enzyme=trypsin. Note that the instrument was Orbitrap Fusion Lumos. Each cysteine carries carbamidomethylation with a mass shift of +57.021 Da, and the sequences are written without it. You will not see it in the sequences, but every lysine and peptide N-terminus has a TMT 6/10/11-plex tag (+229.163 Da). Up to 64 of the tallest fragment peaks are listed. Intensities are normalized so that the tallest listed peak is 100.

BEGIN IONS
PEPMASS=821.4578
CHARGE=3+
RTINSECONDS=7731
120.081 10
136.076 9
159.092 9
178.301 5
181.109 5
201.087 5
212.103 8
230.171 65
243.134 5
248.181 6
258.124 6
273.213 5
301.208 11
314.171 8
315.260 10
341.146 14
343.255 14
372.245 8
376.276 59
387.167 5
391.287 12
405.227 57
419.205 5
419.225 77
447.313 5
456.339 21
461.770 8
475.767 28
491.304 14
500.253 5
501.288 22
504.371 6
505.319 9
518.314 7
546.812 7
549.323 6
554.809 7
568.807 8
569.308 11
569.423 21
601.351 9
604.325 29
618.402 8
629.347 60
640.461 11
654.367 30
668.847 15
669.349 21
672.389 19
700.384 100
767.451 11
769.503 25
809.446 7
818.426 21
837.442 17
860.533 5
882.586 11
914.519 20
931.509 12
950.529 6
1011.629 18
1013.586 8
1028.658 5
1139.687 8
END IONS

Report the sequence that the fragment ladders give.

The precursor, m/z 821.4578 with charge state 3+, has neutral mass 2461.352 Da.

y series from the C-terminal end, starting value H2O + H+ (19.018):
y1 376.276: +357.258 = K(+229.16)
y2 491.304: +115.028 = D
y3 654.367: +163.063 = Y
y4 767.451: +113.084 = L/I
y5 914.519: +147.068 = F
y6 1013.586: +99.067 = V
Step from the final y ion to the whole peptide (MH+): 1448.77 = residues not identified by this step

From the N-terminus, the b series, with one proton (1.007) as its origin:
b1 301.208: +300.201 = A with the terminal +229.16
b2 372.245: +71.037 = A
b3 501.288: +129.043 = E
b4 629.347: +128.059 = Q
b5 700.384: +71.037 = A
b6 837.442: +137.058 = H
b7 950.529: +113.087 = L/I

Across the two ladders, b 950.529 to the complement of y 1013.586: 499.25 = residues not identified by this step

That gives AAEQAHL<499.25>VFLYDK; these steps do not settle the rest. Each L may be isoleucine.

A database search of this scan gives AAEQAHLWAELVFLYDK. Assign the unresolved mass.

WAEL accounts for the 499.25 gap (calc. 499.243).
Its calculated mass is 2461.341 Da, and the precursor gives 2461.352.

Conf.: firm, 99%
Peak identities: {"F immonium": 120.08, "Y immonium": 136.08, "W immonium": 159.09, "int. AE": 201.09, "tag ion": 230.17, "int. EL": 243.13, "int. WA": 258.12, "a1": 273.21, "b1": 301.21, "int. AEL": 314.17, "b2": 372.25, "y1": 376.28, "int. WAE": 387.17, "b6²⁺": 419.23, "b7²⁺": 475.77, "y2": 491.30, "int. LWAE": 500.25, "b3": 501.29, "b8²⁺": 568.81, "b8²⁺+i": 569.31, "a4": 601.35, "b9²⁺": 604.33, "b4": 629.35, "y3": 654.37, "b10²⁺": 668.85, "b10²⁺+i": 669.35, "a5": 672.39, "b5": 700.38, "y4": 767.45, "a6": 809.45, "b6": 837.44, "y5": 914.52, "b7": 950.53, "y6": 1013.59}